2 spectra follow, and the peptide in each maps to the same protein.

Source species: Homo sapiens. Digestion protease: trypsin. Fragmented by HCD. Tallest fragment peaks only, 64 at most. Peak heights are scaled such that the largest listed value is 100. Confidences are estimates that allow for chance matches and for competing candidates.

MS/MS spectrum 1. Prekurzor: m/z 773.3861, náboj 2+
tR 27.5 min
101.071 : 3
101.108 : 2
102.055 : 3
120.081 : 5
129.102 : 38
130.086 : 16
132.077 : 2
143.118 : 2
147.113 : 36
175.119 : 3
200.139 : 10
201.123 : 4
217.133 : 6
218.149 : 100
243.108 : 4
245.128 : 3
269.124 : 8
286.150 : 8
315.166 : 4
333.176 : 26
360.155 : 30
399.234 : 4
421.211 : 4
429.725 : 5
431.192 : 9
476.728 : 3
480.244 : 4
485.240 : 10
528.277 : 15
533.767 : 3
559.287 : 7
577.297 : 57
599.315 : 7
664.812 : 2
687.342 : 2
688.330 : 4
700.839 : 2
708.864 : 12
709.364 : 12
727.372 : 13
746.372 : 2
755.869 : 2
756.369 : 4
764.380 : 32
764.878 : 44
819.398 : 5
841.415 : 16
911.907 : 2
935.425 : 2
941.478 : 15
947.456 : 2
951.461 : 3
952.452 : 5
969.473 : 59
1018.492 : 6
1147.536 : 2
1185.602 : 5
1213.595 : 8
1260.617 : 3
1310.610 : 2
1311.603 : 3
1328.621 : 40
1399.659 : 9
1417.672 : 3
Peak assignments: imm(Q) 101.07, imm(K) 101.11, a(1) 102.06, imm(F) 120.08, y(1)-H2O 129.10, y(1)-NH3 130.09, y(1) 147.11, y(2)-H2O 200.14, y(2)-NH3 201.12, int PF-CO 217.13, y(2) 218.15, int QN 243.11, int PF 245.13, b(2)-NH3 269.12, b(2) 286.15, y(3)-H2O 315.17, y(3) 333.18, int PFD 360.16, b(3) 399.23, b(7)++ 421.21, int PFDA 431.19, b(8)-NH3++ 476.73, y(4) 480.24, b(8)++ 485.24, b(4) 528.28, b(9)++ 533.77, y(5)-H2O 559.29, y(5) 577.30, b(5) 599.32, b(11)++ 664.81, y(6)-H2O 687.34, y(6)-NH3 688.33, y(12)++ 708.86, b(6)-H2O 709.36, b(6) 727.37, p-H2O++ 764.38, p-NH3++ 764.88, y(7) 819.40, b(7) 841.42, a(8) 941.48, y(8) 947.46, b(8)-H2O 951.46, b(8)-NH3 952.45, b(8) 969.47, y(9) 1018.49, y(10) 1147.54, a(10) 1185.60, b(10) 1213.60, y(11) 1260.62, b(11)-H2O 1310.61, b(11)-NH3 1311.60, b(11) 1328.62, b(12) 1399.66
Putative peptide: ERIEAQNQPFDAK (0.99)

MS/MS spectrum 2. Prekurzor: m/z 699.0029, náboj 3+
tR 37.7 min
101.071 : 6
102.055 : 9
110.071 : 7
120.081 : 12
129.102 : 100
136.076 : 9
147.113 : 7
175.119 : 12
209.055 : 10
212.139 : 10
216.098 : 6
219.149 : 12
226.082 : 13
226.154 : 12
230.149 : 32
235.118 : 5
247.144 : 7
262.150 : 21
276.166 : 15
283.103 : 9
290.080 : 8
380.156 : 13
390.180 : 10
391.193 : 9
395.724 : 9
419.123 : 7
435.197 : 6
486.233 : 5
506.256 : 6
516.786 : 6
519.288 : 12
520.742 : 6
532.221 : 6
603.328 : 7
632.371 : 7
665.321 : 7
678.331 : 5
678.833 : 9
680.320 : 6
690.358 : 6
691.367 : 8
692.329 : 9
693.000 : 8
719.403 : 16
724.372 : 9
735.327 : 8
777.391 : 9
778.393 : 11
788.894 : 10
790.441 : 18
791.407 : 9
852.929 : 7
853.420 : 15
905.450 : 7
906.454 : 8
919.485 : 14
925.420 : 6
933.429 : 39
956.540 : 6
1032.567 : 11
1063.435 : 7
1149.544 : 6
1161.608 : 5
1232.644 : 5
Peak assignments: imm(Q) 101.07, imm(E) 102.06, y(1) 175.12, b(2)-H2O 212.14, int SQ 216.10, b(2) 230.15, y(2) 262.15, int C(cam)E 290.08, b(3) 390.18, y(3) 391.19, y(7)++ 395.72, int C(cam)EE 419.12, y(9)++ 516.79, y(4) 519.29, b(9)++ 532.22, y(5) 632.37, y(17)+++ 665.32, p-H2O+++ 693.00, y(6) 719.40, y(13)++ 724.37, y(14)++ 788.89, y(7) 790.44, y(15)++ 853.42, y(8) 919.49, y(16)++ 933.43, y(9) 1032.57, b(9) 1063.44, y(10) 1161.61, y(11) 1232.64
Putative peptide: TKC(cam)EESQAELEASLKESR (0.99)
Looks chimeric with: VFDQQSSPMVTR (2+), giving b(2) 247.14, y(2) 276.17, y(5) 603.33, y(6) 690.36, y(7) 777.39, y(8) 905.45

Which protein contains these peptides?
Myosin-3 (MYH3, P11055).